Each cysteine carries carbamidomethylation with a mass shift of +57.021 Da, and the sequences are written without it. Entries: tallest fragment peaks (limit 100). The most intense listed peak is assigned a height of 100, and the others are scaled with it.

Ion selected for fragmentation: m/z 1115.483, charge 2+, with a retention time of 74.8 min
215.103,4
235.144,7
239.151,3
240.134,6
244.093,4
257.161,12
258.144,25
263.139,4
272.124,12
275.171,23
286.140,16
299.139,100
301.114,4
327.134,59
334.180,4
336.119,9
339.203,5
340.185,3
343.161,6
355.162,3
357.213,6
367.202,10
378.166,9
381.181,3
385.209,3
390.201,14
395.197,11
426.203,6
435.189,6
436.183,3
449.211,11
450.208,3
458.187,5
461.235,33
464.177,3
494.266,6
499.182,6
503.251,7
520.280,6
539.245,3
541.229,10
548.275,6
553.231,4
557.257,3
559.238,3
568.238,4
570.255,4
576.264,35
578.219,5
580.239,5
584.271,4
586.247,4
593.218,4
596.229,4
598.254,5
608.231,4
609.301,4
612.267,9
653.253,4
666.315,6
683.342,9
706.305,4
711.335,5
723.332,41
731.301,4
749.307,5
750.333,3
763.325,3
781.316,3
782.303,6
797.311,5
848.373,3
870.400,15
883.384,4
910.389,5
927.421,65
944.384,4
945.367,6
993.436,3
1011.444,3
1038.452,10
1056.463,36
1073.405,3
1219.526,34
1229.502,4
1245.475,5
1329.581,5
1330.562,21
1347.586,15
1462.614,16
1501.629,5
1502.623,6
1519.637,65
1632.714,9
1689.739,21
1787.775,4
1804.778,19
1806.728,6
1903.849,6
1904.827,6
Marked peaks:
* 275.171 = y2 +QK
* 390.201 = y3 +D
* 461.235 = y4 +A
* 576.264 = y5 +D
* 723.332 = y6 +F
* 870.400 = y7 +F
* 927.421 = y8 +G
* 1056.463 = y9 +E
* 1219.526 = y10 +Y
* 1347.586 = y11 +Q
* 1462.614 = y12 +D
* 1519.637 = y13 +G
* 1632.714 = y14 +L
* 1689.739 = y15 +G
* 1804.778 = y16 +D
* 1903.849 = y17 +V
* 327.134 = b2 +YY
* 426.203 = b3 +V
* 541.229 = b4 +D
* 598.254 = b5 +G
* 711.335 = b6 +L
* 883.384 = b8 +GD
* 1011.444 = b9 +Q
* 257.161 = y2-H2O
* 258.144 = y2-NH3
* 559.238 = y5-NH3
* 706.305 = y6-NH3
* 910.389 = y8-NH3
* 1038.452 = y9-H2O
* 1329.581 = y11-H2O
* 1330.562 = y11-NH3
* 1501.629 = y13-H2O
* 580.239 = b5-H2O
* 993.436 = b9-H2O
* 299.139 = a2
* 570.255 = a5
* 683.342 = a6
* 215.103 = int(VD)
* 235.144 = int(YV-CO)
* 244.093 = int(DQ)
* 263.139 = int(YV)
* 272.124 = int(VDG)
* 286.140 = int(DGL)
* 301.114 = int(GDQ)
* 343.161 = int(DGLG)
* 378.166 = int(YVD)
* 385.209 = int(VDGL)
* 435.189 = int(YVDG)
* 464.177 = int(GDQY)
* 1502.623 = y13-H2O 13C
Rank 1: YYVDGLGDQYEGFFDADQK
Confidence: 99%
Molecular formula: C102H136N22O35; Calculated mass: 2228.9538 Da; From protein: Endopeptidase PepO (pepO, D8DYM9); Organism: Segatella baroniae; Order not fixed by the main ion series: Q18-K19

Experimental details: In terms of species, the sample is from Segatella baroniae B14. Recorded for this sample: strain: B14; material: cells; medium: M2-B. Proteins were proteolysed with trypsin. Instrument used: Q Exactive HF. Fragmentation used: HCD.